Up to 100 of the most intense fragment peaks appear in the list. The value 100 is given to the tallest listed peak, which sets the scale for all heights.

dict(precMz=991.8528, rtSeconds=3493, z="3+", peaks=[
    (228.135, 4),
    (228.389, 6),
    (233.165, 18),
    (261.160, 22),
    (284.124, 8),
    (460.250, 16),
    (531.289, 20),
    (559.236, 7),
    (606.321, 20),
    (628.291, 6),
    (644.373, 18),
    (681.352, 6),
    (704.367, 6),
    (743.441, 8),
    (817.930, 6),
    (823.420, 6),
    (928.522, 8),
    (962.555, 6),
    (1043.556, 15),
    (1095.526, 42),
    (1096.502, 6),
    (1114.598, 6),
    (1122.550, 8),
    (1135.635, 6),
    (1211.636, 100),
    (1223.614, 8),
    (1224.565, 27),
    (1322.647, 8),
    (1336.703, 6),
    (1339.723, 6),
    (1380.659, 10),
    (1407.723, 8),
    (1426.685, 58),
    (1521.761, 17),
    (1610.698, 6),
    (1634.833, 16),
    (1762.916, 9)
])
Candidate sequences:
1. AGEEGLAPHFITIANIQPADGGAVIAAGNAK: near certain
Formula: C131H209N37O42
Error: +0.3 ppm
Explained intensity: 67%
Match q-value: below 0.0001
Source protein: Glycine--tRNA ligase beta subunit (glyS, A0A0H3C804)
Residues whose order the peaks leave open: A1-A7, P8-I11, G21-A23, A27-K31
Assigned peaks:
* 460.25 = y5+
* 531.29 = y6+
* 644.37 = y7+
* 743.44 = y8+
* 928.52 = y11+
* 1043.56 = y12+
* 1114.60 = y13+
* 1211.64 = y14+
* 606.32 = y14++
* 1339.72 = y15+
* 628.29 = b7+
* 1122.55 = b11+
* 1223.61 = b12+
* 1336.70 = b13+
* 1407.72 = b14+
* 704.37 = b14++
* 1521.76 = b15+
* 1634.83 = b16+
* 817.93 = b16++
* 1762.92 = b17+
* 1322.65 = y15-NH3+
* 228.14 = int. NI
* 233.17 = int. FI-CO
* 261.16 = int. FI
* 284.12 = int. PAD

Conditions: The sample material stems from Caulobacter vibrioides. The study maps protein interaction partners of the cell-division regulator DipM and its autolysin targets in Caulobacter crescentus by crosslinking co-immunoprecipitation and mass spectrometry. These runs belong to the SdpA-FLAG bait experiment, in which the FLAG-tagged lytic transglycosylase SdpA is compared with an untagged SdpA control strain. Conditions of this sample: strain: NA1000 derivative; material: cells; extract: anti-FLAG co-immunoprecipitation after formaldehyde crosslinking. The proteins were cleaved with trypsin. The measurements used Q Exactive Plus as the mass spectrometer and HCD for fragmentation.